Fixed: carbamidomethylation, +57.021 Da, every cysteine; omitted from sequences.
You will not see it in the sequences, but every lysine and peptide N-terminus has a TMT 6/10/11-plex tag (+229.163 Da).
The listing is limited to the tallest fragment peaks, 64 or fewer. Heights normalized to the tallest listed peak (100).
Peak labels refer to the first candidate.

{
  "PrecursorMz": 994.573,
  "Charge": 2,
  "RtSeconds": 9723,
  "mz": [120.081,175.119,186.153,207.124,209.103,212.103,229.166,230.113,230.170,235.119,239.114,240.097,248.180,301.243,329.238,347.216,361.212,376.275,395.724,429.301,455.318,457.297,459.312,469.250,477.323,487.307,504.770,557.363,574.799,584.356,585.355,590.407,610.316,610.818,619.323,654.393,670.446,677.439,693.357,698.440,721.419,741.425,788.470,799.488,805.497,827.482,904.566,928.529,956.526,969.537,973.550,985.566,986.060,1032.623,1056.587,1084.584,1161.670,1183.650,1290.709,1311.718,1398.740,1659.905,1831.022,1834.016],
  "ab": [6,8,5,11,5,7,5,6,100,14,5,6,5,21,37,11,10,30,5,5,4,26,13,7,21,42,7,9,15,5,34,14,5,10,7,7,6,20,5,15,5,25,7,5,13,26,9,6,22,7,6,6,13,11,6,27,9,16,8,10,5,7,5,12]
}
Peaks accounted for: 376.28 y1 +K, 477.32 y2 +T, 590.41 y3 +L, 677.44 y4 +S, 805.50 y5 +Q, 904.57 y6 +V, 1032.62 y7 +Q, 1161.67 y8 +E, 1290.71 y9 +E, 1659.91 y12 +QQL, 329.24 b1 +V, 457.30 b2 +Q, 585.36 b3 +Q, 698.44 b4 +L, 827.48 b5 +E, 956.53 b6 +E, 1084.58 b7 +Q, 1183.65 b8 +V, 1311.72 b9 +Q, 1398.74 b10 +S, 459.31 y2-H2O, 788.47 y5-NH3, 301.24 a1, 429.30 a2, 557.36 a3, 670.45 a4, 799.49 a5, 928.53 a6, 1056.59 a7, 985.57 prec-H2O++, 986.06 prec-NH3++, 230.17 tag ion
Rank 1: VQQLEEQVQSLTK
Match confidence: almost certain, 99%
PTMs: only the fixed ones | Molecular formula: C81[13C]8H152N20[15N]2O28 | Monoisotopic mass: 1987.1356 Da | Bonds covered: 12 of 12 | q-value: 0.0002 | Protein match: EMILIN-1 (EMILIN1, Q9Y6C2) | Organism: Homo sapiens

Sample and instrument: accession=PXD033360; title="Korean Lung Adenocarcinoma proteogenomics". Biological source: Homo sapiens. Sample conditions: material: lung tissue; clinical group: never-smoker lung adenocarcinoma without EGFR or ALK alteration; extract: tryptic peptides, high-pH reversed-phase fraction, global proteome; fraction: 21. The digesting enzyme was trypsin. Note that the data were acquired on Q Exactive with HCD fragmentation.